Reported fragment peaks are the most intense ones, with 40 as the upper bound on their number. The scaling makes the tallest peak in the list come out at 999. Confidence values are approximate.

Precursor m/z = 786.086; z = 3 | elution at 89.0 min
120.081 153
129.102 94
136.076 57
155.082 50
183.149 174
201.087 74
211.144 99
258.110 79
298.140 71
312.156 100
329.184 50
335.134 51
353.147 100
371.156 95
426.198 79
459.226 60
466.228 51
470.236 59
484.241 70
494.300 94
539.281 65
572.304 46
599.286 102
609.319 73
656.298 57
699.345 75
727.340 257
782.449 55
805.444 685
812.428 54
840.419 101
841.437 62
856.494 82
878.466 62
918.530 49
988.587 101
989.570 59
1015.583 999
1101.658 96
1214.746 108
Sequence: EATSIPGFPAEGAIPLPVDFLSK [fairly confident, 90%]
Mods: none | Chemical formula: C110H170N24O33 | Calculated mass: 2355.2362 Da | Matched intensity: 68% | Cleavages seen: 6 of 22 | Organism: Homo sapiens | Order not shown by the fragments: E1-A2, T3-I14, P17-V18, F20-K23
Labelled peaks:
494.300 y4+
609.319 y5+
805.444 y7+
918.530 y8+
1015.583 y9+
201.087 b2+
129.102 y1-H2O+
371.156 b4-H2O+
484.241 b5-H2O+
155.082 int PG
183.149 int IP-CO
211.144 int IP
258.110 int AEG
298.140 int PAE
312.156 int PVD
426.198 int PAEGA
459.226 int PVDF
539.281 int PAEGAI
572.304 int PVDFL
599.286 int PGFPAE
120.081 imm F

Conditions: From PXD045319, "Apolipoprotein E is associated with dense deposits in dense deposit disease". The sample was taken from Homo sapiens. Conditions of this sample: material: laser-microdissected glomeruli (FFPE kidney biopsy). enzyme=trypsin.